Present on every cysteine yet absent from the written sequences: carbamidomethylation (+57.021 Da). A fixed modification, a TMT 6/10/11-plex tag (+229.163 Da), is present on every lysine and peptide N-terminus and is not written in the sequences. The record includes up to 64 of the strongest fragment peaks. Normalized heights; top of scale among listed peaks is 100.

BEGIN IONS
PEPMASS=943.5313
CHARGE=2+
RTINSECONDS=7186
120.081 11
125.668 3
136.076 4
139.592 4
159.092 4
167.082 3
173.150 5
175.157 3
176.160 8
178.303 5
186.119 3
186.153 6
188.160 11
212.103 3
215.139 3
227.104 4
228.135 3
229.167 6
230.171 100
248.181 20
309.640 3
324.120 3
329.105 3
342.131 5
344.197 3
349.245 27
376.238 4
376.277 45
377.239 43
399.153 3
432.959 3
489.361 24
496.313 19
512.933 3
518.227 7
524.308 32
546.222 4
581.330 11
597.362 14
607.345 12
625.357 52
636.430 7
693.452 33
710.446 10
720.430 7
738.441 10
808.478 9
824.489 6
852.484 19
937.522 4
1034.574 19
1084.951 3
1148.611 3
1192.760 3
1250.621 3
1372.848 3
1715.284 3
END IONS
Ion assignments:
m/z 376.277: y1
m/z 489.361: y2
m/z 636.430: y3
m/z 693.452: y4
m/z 808.478: y5
m/z 937.522: y6
m/z 1034.574: y7
m/z 1148.611: y8
m/z 377.239: b1
m/z 524.308: b2
m/z 625.357: b3
m/z 738.441: b4
m/z 852.484: b5
m/z 1250.621: b9
m/z 607.345: b3-H2O
m/z 720.430: b4-H2O
m/z 349.245: a1
m/z 496.313: a2
m/z 597.362: a3
m/z 710.446: a4
m/z 824.489: a5
m/z 212.103: NP internal
m/z 215.139: TI internal
m/z 227.104: PE internal
m/z 228.135: IN internal
m/z 324.120: PED-H2O internal
m/z 342.131: PED internal
m/z 399.153: PEDG internal
m/z 546.222: PEDGF internal
m/z 120.081: imm F
m/z 230.171: intact tag
Possible peptides: {"FFTINPEDGFIK": "99%"}
Theoretical neutral mass: 1885.0391 Da; Explained intensity: 80%; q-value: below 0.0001; Organism: Mus musculus; Neutral mass: 1885.048 Da

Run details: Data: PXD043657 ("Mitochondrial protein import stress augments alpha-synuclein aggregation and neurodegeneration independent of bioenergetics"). Material from Mus musculus was analysed. Sample details: material: spinal cord, Triton X-100 insoluble fraction; extract: 0.5% Triton X-100 insoluble fraction. Protein cleavage by trypsin. Source instrument: Orbitrap Fusion Lumos.